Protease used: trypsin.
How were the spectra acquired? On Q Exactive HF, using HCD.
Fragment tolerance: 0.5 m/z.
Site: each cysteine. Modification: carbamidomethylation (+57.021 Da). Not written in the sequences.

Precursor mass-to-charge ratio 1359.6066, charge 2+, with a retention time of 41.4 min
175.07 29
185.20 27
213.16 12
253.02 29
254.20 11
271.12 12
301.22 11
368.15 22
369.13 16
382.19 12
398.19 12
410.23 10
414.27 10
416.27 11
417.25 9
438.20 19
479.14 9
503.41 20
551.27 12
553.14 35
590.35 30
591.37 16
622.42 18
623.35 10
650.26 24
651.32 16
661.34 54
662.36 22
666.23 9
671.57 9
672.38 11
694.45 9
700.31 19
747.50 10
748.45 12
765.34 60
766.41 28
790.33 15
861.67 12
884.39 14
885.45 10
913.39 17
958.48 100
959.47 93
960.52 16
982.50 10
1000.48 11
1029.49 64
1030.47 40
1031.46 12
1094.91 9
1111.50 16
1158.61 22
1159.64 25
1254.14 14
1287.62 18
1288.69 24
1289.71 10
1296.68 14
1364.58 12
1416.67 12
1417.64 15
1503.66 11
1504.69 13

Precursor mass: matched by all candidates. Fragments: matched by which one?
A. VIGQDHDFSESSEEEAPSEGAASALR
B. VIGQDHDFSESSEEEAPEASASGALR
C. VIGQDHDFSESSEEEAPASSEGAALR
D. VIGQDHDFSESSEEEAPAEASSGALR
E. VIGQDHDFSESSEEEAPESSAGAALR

Select D (VIGQDHDFSESSEEEAPAEASSGALR). Per candidate, the matched b and y ions number 12 for A, 15 for B, 13 for C, 17 for D and 12 for E.

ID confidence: 0.99
Assignments: 175.07: y1, 416.27: y4, 503.41: y5, 590.35: y6, 661.34: y7, 790.33: y8, 958.48: y10, 1029.49: y11, 1158.61: y12, 1287.62: y13, 1416.67: y14, 1503.66: y15, 213.16: b2, 398.19: b4, 650.26: b6, 765.34: b7, 271.12: y2-NH3, 982.50: b9-NH3, 1111.50: b10-NH3, 185.20: a2, 884.39: a8, 662.36: y7 iso1, 766.41: b7 iso1, 1030.47: y11 iso1, 1504.69: y15 iso1